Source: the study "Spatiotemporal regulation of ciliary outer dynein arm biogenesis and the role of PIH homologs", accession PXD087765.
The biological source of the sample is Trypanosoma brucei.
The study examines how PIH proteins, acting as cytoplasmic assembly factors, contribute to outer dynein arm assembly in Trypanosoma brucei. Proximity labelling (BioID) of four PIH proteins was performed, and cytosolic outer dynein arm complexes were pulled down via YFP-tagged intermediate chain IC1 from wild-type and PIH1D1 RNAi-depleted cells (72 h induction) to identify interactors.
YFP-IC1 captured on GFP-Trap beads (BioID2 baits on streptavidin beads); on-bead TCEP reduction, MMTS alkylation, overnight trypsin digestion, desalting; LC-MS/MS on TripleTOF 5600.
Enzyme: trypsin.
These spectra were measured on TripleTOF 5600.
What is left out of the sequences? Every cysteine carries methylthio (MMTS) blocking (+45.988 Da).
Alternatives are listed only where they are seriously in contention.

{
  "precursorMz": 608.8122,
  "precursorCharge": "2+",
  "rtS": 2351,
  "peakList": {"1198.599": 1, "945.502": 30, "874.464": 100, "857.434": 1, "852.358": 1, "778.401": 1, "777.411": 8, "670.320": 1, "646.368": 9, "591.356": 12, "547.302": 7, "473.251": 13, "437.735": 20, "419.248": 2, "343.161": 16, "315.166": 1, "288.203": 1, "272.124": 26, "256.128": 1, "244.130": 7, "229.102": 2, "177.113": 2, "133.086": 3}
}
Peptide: DGVAPMVQMIR (secure, 99%)
Calculated monoisotopic mass: 1215.6104 Da
Precursor mass error: -0.5 ppm
Protein: fumarate reductase (NADH) (Tb05.28F8.440, Q57W39)
Species: Trypanosoma brucei
Precursor neutral mass: 1215.610 Da
Peak labels: 874.464 y7, 945.502 y8, 272.124 b3, 437.735 y7^2, 343.161 b4, 473.251 y8^2, 646.368 y5, 777.411 y6, 547.302 y4, 244.130 a3, 229.102 internal PM, 670.320 b7, 288.203 y2, 315.166 a4, 778.401 y6 M+1, 857.434 y7-NH3